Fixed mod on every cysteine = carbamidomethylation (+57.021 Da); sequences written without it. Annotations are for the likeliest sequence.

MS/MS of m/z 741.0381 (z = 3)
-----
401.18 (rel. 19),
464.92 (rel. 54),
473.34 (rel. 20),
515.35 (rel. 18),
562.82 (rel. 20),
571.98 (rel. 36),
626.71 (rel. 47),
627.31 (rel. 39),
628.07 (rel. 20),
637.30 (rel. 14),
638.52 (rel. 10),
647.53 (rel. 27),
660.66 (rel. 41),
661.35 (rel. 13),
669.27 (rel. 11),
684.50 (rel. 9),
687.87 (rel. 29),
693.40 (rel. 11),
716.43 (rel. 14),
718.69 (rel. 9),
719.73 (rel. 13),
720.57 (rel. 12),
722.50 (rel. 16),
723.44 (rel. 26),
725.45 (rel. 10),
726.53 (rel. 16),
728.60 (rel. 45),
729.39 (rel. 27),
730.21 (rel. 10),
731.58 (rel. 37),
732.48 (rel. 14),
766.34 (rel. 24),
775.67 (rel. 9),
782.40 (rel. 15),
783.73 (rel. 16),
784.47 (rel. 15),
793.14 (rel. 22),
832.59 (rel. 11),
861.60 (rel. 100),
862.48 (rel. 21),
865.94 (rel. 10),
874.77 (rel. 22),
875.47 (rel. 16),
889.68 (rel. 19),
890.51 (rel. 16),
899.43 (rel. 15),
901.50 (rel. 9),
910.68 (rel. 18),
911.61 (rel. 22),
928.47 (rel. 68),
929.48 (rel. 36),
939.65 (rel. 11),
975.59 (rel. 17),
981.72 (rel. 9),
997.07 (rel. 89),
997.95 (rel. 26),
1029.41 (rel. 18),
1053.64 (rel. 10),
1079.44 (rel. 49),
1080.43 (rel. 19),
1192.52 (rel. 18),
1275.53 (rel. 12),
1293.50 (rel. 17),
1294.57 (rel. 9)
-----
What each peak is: {"y5": 473.34, "y7": 716.43, "y9": 928.47, "y9^2+": 464.92, "y10^2+": 515.35, "y11^2+": 571.98, "y14^2+": 728.60, "y15^2+": 793.14, "y16^2+": 861.60, "y18^2+": 975.59, "b3": 401.18, "b5": 637.30, "b6": 766.34, "b9": 1079.44, "b10": 1192.52, "b11": 1293.50, "b11^2+": 647.53, "b15^2+": 874.77, "b18^2+": 981.72, "y9 13C": 929.48, "b9 13C": 1080.43, "b11 13C": 1294.57}
Potential peptides:
1) [+42.0106]-TQEVHEPTDITPDKDGGVIK, firm, 99%
Mods: acetylation on the N-terminus
Share of listed intensity explained: 45%
Order taken from the database: T1-Q2, P7-D9, P12-D13, K14-D15, G16-V18, I19-K20

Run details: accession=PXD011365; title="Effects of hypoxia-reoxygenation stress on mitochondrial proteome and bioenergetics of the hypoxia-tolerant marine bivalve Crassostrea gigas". The sample is from Magallana gigas. Recorded for this sample: material: gill mitochondria; extract: phosphoprotein-enriched mitochondrial proteins. The protein sample was treated with trypsin for digestion. Expect fragment mass errors of up to 0.5 m/z.